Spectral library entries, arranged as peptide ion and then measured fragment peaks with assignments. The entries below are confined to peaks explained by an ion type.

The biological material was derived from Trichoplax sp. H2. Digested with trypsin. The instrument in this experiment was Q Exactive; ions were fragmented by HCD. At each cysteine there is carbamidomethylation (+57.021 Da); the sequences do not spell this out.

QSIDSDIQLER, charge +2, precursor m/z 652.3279
101.0711 30 a1
175.1188 80 y1
188.1026 15 a2
198.0869 57 b2-18
199.0702 9 b2-17
203.0646 9 internal-DS
216.0973 38 b2
229.1170 17 internal-ID
304.1609 15 y2
311.1711 12 b3-18
417.2430 34 y3
426.1956 15 b4-18
427.1783 11 b4-17
545.3031 41 y4
628.2515 11 b6-18
643.3210 67 p-18(2+)
658.3848 46 y5
773.4087 46 y6
860.4462 80 y7
975.4698 100 y8
1088.5516 37 y9
How sure: 99%

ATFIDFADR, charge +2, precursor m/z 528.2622
74.0604 2 immonium T
86.0968 100 immonium L/I
120.0808 79 immonium F
145.0972 13 a2
155.0812 4 b2-18
158.0919 2 y1-17
159.0767 2 internal-AD-28
173.0917 8 b2
175.1184 17 y1
187.0710 2 internal-AD
221.1287 2 internal-TF-28
233.1642 27 internal-FI-28
249.1221 2 internal-TF
261.1580 4 internal-FI
302.1501 14 b3-18
508.2467 11 y4
623.2770 28 y5
736.3645 13 y6
883.4172 8 y7
How sure: 99%

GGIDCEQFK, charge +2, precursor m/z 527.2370
84.0449 2 immonium E-18
84.0812 13 immonium K-17
86.0968 100 immonium L/I
87.0558 3 a2
88.0399 2 immonium D
101.0714 2 immonium Q
102.0552 3 immonium E
115.0503 2 b2
120.0808 12 immonium F
129.1023 20 y1-18
130.0863 13 y1-17
143.1176 6 internal-GI-28
147.1127 12 y1
171.1123 3 internal-GI
200.1379 2 a3
201.1231 3 internal-ID-28
228.1337 3 b3
229.1173 2 internal-ID
276.0623 1 internal-DC
276.1334 2 internal-QF
294.1803 5 y2
343.1556 2 b4
422.2411 2 y3
551.2809 4 y4
711.3084 6 y5
826.3401 20 y6
How sure: 99%

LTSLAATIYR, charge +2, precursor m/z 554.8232
86.0969 100 immonium L/I
136.0756 48 immonium Y
175.1185 21 y1
187.1440 26 a2
197.1283 10 b2-18
215.1387 13 b2
284.1611 14 b3-18
302.1725 4 b3
321.1558 2 y2-17
451.2710 2 y3
552.3094 9 y4
623.3488 22 y5
694.3894 22 y6
807.4666 4 y7
894.5087 21 y8
How sure: 99%